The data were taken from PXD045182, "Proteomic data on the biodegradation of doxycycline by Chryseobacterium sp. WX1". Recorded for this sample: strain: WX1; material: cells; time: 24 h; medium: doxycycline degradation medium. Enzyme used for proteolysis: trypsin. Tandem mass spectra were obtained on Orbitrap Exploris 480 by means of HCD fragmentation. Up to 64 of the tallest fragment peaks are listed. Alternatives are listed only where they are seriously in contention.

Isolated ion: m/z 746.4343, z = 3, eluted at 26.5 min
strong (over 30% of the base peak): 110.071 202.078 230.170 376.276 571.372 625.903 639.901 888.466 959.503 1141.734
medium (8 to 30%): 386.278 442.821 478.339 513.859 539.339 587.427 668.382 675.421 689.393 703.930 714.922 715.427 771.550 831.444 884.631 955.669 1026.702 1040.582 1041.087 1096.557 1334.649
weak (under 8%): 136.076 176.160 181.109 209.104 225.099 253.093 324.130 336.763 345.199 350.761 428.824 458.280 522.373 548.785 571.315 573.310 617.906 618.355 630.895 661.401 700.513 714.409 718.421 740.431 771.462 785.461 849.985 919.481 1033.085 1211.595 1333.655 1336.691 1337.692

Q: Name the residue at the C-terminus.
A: Lysine, symbol K.

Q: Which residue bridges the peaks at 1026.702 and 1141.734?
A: With a residue mass of 115.027, aspartate (D) matches the gap of 115.032.

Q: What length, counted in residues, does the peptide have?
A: Its length is 14 residues.

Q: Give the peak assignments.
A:
376.276 → y1+ +K[TMT6plex]
539.339 → y2+ +Y
668.382 → y3+ +E
831.444 → y4+ +Y
888.466 → y5+ +G
959.503 → y6+ +A
1096.557 → y7+ +H
548.785 → y7++
1211.595 → y8+ +D
587.427 → b1+ +[TMT6plex]-K[TMT6plex]
700.513 → b2+ +I
350.761 → b2++
771.550 → b3+ +A
386.278 → b3++
884.631 → b4+ +I
442.821 → b4++
955.669 → b5+ +A
478.339 → b5++
1026.702 → b6+ +A
513.859 → b6++
1141.734 → b7+ +D
571.372 → b7++
639.901 → b8++ +H
675.421 → b9++ +A
703.930 → b10++ +G
785.461 → b11++ +Y
849.985 → b12++ +E
630.895 → b8-H2O++
740.431 → precursor-H2O+++
181.109 → internal HA-CO
209.104 → internal HA
225.099 → internal DH-CO
253.093 → internal DH
324.130 → internal ADH
110.071 → Imm-H
136.076 → Imm-Y
230.170 → intact tag

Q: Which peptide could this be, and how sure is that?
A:
- [TMT6plex]-K[TMT6plex]IAIAADHAGYEYK[TMT6plex] (0.99)

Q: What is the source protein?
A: Ribose 5-phosphate isomerase B (rpiB, A0AAD0YU03, Chryseobacterium indologenes), residues 4 to 17 (not unique: other genes encoding it, 3).

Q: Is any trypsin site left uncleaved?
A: The number of missed sites is 1: after K1.

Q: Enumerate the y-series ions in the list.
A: y1, y2, y3, y4, y5, y6, y7 and y8.

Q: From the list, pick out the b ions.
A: b1, b2, b3, b4, b5, b6, b7, b8, b9, b10, b11 and b12.